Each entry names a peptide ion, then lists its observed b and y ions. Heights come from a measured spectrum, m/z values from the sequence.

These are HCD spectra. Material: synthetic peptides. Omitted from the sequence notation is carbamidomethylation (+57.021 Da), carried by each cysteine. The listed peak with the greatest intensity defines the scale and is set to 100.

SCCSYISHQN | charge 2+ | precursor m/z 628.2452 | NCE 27
133.061 3 y1
248.070 78 b2
261.119 12 y2
398.178 23 y3
408.101 18 b3
485.210 57 y4
495.133 5 b4
498.189 1 b8(2+)
504.714 12 y8(2+)
562.218 4 b9(2+)
584.729 16 y9(2+)
598.294 39 y5
658.196 6 b5
761.358 31 y6
771.280 4 b6
848.390 57 y7
995.371 3 b8
1008.420 100 y8
1123.430 2 b9

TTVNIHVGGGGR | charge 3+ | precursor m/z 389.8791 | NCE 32
175.119 8 y1
203.103 14 b2
232.140 1 y2
289.162 3 y3
320.170 47 y7(2+)
346.183 8 y4
376.712 9 y8(2+)
403.205 100 y5
416.214 3 b4
433.733 13 y9(2+)
483.267 7 y10(2+)
502.273 86 y6
533.791 2 y11(2+)
639.332 63 y7
752.416 11 y8
866.459 11 y9

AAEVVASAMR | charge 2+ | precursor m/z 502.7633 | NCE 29
143.081 36 b2
175.119 18 y1
272.124 59 b3
371.193 25 b4
377.197 4 y3
464.229 39 y4
470.261 5 b5
535.266 85 y5
634.334 100 y6
733.403 40 y7
862.445 14 y8

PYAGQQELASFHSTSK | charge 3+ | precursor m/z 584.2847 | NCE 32
147.113 77 y1
261.123 49 b2
332.160 29 b3
389.182 28 b4
397.196 22 y7(2+)
422.225 50 y4
432.714 27 y8(2+)
517.241 39 b5
559.283 48 y5
645.299 45 b6
706.352 53 y6
745.865 48 y14(2+)
774.342 48 b7
793.384 68 y7
827.397 29 y15(2+)
864.421 100 y8
977.505 62 y9

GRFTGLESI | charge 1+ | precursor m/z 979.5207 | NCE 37
132.102 17 y1
214.130 100 b2
361.198 22 b3
632.352 19 b6
761.394 60 b7
848.426 28 b8

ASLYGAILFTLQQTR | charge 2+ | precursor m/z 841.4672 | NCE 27
159.076 2 b2
175.119 4 y1
272.160 13 b3
276.167 8 y2
404.225 11 y3
435.224 5 b4
492.245 7 b5
503.788 1 y8(2+)
532.284 24 y4
563.282 19 b6
645.368 18 y5
676.366 19 b7
705.891 4 y12(2+)
746.416 41 y6
762.433 2 y13(2+)
789.451 8 b8
893.484 89 y7
936.519 4 b9
1006.568 100 y8
1037.567 2 b10
1119.652 51 y9
1190.689 16 y10
1247.711 53 y11
1278.709 1 b12
1410.774 11 y12

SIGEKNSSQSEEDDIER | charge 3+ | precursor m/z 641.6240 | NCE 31
175.119 35 y1
201.123 20 b2
258.145 4 b3
266.640 1 y4(2+)
304.162 31 y2
315.166 2 b6(2+)
324.153 2 y5(2+)
387.187 2 b4
417.246 49 y3
466.228 1 b9(2+)
496.712 2 y8(2+)
532.273 52 y4
574.265 2 b11(2+)
647.299 79 y5
696.300 3 b13(2+)
704.795 5 y12(2+)
768.842 12 y13(2+)
776.342 100 y6
861.874 40 y15(2+)
905.385 35 y7
918.416 5 y16(2+)
931.448 5 b9
992.417 60 y8
1120.475 8 y9
1207.507 9 y10
1294.539 7 y11
1391.592 2 b13
1408.582 6 y12

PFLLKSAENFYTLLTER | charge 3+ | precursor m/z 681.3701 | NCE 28
175.119 8 y1
245.128 34 b2
304.162 5 y2
358.213 19 b3
366.716 5 y6(2+)
405.209 31 y3
443.755 5 b8(2+)
448.248 6 y7(2+)
471.297 11 b4
500.777 11 b9(2+)
518.293 53 y4
521.782 3 y8(2+)
574.311 27 b10(2+)
599.392 3 b5
631.377 50 y5
655.843 11 b11(2+)
706.366 15 b12(2+)
732.425 100 y6
786.407 12 y13(2+)
842.949 15 y14(2+)
886.503 9 b8
895.488 56 y7
899.491 33 y15(2+)
973.025 24 y16(2+)
1000.546 13 b9
1042.557 7 y8
1147.615 17 b10
1156.600 4 y9
1310.678 3 b11
1443.711 2 y12

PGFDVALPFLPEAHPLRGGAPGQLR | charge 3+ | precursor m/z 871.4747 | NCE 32
155.081 7 b2
175.119 5 y1
302.150 6 b3
417.177 28 b4
516.245 9 b5
561.331 1 y11(2+)
587.282 11 b6
665.379 6 y13(2+)
700.366 6 b7
755.416 1 y8
778.426 13 y15(2+)
834.968 2 y16(2+)
908.502 4 y17(2+)
957.029 100 y18(2+)
958.015 47 b18(2+)
1013.571 17 y19(2+)
1049.089 21 y20(2+)
1098.624 5 y21(2+)
1156.137 4 y22(2+)
1258.182 2 y24(2+)
1258.713 4 y12

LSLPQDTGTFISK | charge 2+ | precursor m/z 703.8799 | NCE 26
147.113 1 y1
201.123 4 b2
234.145 4 y2
314.207 1 b3
347.229 1 y3
411.260 1 b4
494.297 1 y4
498.753 1 y9(2+)
547.280 100 y10(2+)
595.345 1 y5
603.822 19 y11(2+)
647.338 1 y12(2+)
652.366 2 y6
654.346 1 b6
753.414 3 y7
755.393 1 b7
812.415 1 b8
868.441 5 y8
913.463 1 b9
996.500 3 y9
1060.531 1 b10
1093.552 25 y10
1173.615 1 b11
1206.636 1 y11
1293.668 1 y12

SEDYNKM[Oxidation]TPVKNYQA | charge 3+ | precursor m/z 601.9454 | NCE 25
217.082 64 b2
218.114 13 y2
332.109 23 b3
369.159 4 b6(2+)
410.222 28 y7(2+)
442.676 20 b7(2+)
493.200 44 b8(2+)
623.315 11 y5
655.308 16 b11(2+)
712.330 32 b12(2+)
722.383 7 y6
736.864 9 y12(2+)
737.310 19 b6
793.861 83 b13(2+)
794.377 100 y13(2+)
819.436 46 y7
857.891 37 b14(2+)
858.898 13 y14(2+)
884.345 11 b7

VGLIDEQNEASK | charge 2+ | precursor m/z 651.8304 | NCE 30
147.113 13 y1
157.097 11 b2
234.145 8 y2
270.181 61 b3
305.182 9 y3
383.265 5 b4
434.225 8 y4
498.292 4 b5
517.243 12 y9(2+)
548.267 12 y5
573.786 4 y10(2+)
676.326 14 y6
755.393 2 b7
805.369 25 y7
869.436 3 b8
920.396 100 y8
1033.480 46 y9
1146.564 5 y10
1203.585 14 y11